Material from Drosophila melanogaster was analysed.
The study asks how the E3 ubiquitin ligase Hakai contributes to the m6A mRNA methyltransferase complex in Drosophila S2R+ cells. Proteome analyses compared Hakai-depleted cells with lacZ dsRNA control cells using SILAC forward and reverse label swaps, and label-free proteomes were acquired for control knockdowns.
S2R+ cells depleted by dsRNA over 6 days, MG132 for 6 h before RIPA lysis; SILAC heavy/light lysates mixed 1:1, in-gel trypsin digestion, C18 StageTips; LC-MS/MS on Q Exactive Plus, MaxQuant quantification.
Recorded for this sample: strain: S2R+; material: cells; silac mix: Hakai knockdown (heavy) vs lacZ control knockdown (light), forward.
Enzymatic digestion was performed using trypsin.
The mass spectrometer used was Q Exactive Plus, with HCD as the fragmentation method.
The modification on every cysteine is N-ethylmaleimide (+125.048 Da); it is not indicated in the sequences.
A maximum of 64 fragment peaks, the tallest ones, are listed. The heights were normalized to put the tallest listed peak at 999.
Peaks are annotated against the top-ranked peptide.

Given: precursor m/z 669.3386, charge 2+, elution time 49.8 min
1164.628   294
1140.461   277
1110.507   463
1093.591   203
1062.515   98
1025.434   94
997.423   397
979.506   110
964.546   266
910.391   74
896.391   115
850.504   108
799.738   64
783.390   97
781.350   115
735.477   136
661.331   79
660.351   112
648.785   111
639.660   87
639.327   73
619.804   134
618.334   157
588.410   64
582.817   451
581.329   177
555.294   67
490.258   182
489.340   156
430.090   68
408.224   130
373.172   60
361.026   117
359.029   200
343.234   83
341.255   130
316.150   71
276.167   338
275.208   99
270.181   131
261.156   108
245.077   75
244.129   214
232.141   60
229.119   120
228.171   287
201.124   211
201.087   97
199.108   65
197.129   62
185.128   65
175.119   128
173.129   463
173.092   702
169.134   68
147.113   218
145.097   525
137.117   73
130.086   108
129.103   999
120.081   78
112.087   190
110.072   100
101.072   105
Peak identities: y1 +R = 175.119, y2 +T = 276.167, y6 = 781.350, y7 +E = 910.391, y8 +S = 997.423, y9 +I = 1110.507, y10^2 +K = 619.804, b2 +VK = 228.171, b3 +I = 341.255, b9 = 1062.515, imm(R-NH3) = 112.087, imm(F) = 120.081
Suggested sequence: VKISEFENDTR
Probability: 99%
Modifications: none | Molecular formula: C57H92N16O21 | Calculated monoisotopic mass: 1336.6623 Da | Backbone bonds with an ion: 7 of 10 | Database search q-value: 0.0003 | Protein match: GH07286p (Dmel\CG13850, Q9VD14) | Position in protein: 131-141 | Observed mass: 1336.663 Da | Stretches of unproven order: F6-D9
Probably co-isolated: TAAENDFVTLKK, 2+, precursor 668.86. Ions: y1 = 147.113, b2 = 173.092, b3 = 244.129, y2 = 275.208, b4 = 373.172, y4 = 489.340, y5 = 588.410, y6 = 735.477, y7 = 850.504, y8 = 964.546, y9 = 1093.591, y10 = 1164.628